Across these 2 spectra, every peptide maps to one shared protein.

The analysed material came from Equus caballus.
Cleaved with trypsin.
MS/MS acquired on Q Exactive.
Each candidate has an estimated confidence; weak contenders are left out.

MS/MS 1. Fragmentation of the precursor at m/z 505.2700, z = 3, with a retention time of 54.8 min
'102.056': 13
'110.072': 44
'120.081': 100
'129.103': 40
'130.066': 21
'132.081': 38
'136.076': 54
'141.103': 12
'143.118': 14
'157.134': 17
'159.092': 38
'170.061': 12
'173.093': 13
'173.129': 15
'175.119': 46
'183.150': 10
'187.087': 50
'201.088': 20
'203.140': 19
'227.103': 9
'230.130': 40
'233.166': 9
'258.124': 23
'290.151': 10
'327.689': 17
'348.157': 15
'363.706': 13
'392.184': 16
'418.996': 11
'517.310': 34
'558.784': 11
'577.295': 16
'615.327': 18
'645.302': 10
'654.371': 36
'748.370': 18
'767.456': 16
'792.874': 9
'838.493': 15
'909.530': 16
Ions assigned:
175.119 → y1 +R
517.310 → y5
654.371 → y6 +H
327.689 → y6(2+)
767.456 → y7 +L
838.493 → y8 +A
909.530 → y9 +A
258.124 → b2 +AW
230.130 → a2
173.093 → TA internal
201.088 → AE internal
290.151 → FAA internal
348.157 → AEF internal
102.056 → E immonium
110.072 → H immonium
120.081 → F immonium
159.092 → W immonium
Hits: {"AWAEFAALHGTALR": "high, 99%"}

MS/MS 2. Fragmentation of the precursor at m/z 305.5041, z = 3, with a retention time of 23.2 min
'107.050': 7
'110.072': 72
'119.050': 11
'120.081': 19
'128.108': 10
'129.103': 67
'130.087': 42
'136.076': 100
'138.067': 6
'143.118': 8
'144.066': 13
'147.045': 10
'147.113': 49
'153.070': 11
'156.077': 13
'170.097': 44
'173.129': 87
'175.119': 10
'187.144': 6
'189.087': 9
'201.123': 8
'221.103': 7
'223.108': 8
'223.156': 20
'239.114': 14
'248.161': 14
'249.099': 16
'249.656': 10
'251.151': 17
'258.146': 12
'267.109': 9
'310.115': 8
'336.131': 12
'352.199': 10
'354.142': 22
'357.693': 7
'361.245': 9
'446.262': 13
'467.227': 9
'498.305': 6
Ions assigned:
147.113 → y1 +K
248.161 → y2 +T
361.245 → y3 +I
498.305 → y4 +H
249.656 → y4(2+)
357.693 → y6(2+) +DT
201.123 → b2 +SL
129.103 → y1-H2O
130.087 → y1-NH3
173.129 → a2
336.131 → DTH-H2O internal
352.199 → THI internal
354.142 → DTH internal
467.227 → LDTH internal
110.072 → H immonium
Hits: {"SLDTHITK": "high, 99%"}

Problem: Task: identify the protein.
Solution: Tubulin tyrosine ligase like 12 (TTLL12, F6WRP1).

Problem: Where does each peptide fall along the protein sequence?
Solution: AWAEFAALHGTALR (39-52), SLDTHITK (440-447).

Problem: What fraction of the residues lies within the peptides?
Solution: Of the 658 residues in the protein, the peptides cover 22, or 3%.